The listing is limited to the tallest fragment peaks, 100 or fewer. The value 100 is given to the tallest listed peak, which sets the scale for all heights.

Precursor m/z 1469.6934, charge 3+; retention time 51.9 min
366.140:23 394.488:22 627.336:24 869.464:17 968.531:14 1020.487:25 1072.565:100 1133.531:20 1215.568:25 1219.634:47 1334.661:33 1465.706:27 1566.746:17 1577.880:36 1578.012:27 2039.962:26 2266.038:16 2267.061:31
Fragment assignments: 627.336 (int(PSETLV)) | 869.464 (b8+) | 968.531 (b9+) | 1020.487 (y19++) | 1072.565 (y10+) | 1133.531 (y21++) | 1219.634 (y11+) | 1334.661 (y12+) | 1465.706 (y13+) | 1566.746 (y14+) | 2039.962 (y19+)
Best match: VLEPSETLVVSSET[+79.9663]PTEVYPEPSTSTTMDFPESSAIEALR as its M+1 isotope
Confidence in the match: speculative, 25%
Alternative assignments: VLEPSETLVVS[+79.9663]SETPTEVYPEPSTSTTMDFPESSAIEALR as its M+1 isotope [speculative, 10%]; VLEPSETLVVSS[+79.9663]ETPTEVYPEPSTSTTMDFPESSAIEALR as its M+1 isotope [speculative, 10%]; VLEPSETLVVSSETPTEVY[+79.9663]PEPSTSTTMDFPESSAIEALR as its M+1 isotope [speculative, 5%]
Same sequence; the site is what is uncertain.
Observed mass: 4406.058 Da (M+1 peak)

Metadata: Origin (species): Homo sapiens. Sample conditions: strain: U2OS; material: cells; genotype: stable HA-RelA expression; treatment: etoposide; dose: 50 µM; time: 120 min; medium: DMEM with 10% FBS; extract: anti-HA RelA immunoprecipitation, TiO2 phosphopeptide enrichment. The proteins had been digested by trypsin. Measured on Q Exactive HF (HCD).